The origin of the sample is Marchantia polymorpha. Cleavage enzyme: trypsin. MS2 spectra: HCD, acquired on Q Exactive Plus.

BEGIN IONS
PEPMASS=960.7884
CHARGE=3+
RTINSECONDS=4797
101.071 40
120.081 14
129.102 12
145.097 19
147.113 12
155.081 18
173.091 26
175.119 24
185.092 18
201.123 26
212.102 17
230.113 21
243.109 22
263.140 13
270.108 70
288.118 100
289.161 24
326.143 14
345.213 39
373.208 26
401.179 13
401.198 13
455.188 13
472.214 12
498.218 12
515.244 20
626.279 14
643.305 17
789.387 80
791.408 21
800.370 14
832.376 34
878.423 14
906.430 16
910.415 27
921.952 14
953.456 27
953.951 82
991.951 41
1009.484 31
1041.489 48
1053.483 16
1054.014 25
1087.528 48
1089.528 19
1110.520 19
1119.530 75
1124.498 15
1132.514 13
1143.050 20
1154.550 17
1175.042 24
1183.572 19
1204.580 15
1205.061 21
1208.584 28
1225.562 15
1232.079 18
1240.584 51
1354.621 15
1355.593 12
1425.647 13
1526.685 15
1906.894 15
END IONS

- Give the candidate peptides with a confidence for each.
  ATDLNQGVVYGVHTAETAM(+15.99)DEM(+15.99)LINR - confident, 99%

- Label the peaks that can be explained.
  imm(Q) at 101.07 | a2 at 145.10 | b2-H2O at 155.08 | b2 at 173.09 | y1 at 175.12 | int. NQ at 243.11 | int. VY at 263.14 | b3-H2O at 270.11 | b3 at 288.12 | y2 at 289.16 | a4 at 373.21 | b4 at 401.20 | b5-NH3 at 498.22 | b5 at 515.24 | b6-NH3 at 626.28 | b6 at 643.31 | y6 at 791.41 | y14-CH4SO^2 at 800.37 | y14^2 at 832.38 | y16-CH4SO^2 at 878.42 | y7 at 906.43 | y16^2 at 910.42 | y17^2 at 991.95 | y18-CH4SO^2 at 1009.48 | y18^2 at 1041.49 | y8 at 1053.48 | y20-CH4SO^2 at 1087.53 | y20-H2O^2 at 1110.52 | y20^2 at 1119.53 | y9 at 1124.50 | y21-NH3^2 at 1175.04 | y21^2 at 1183.57 | y22-CH4SO^2 at 1208.58 | y10 at 1225.56 | y22-NH3^2 at 1232.08 | y22^2 at 1240.58 | y11 at 1354.62 | y12 at 1425.65 | y13 at 1526.69

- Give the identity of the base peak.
  m/z 288.118 is b3: the first 3 residues (ATD), charge 1+.

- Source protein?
  NAD-dependent epimerase/dehydratase domain-containing protein (AXG93_1757s1090, A0A176WNV3), residues 298 to 323.

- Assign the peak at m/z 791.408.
  The identity of the m/z 791.408 peak is y6: the last 6 residues (EMLINR), charge 1+.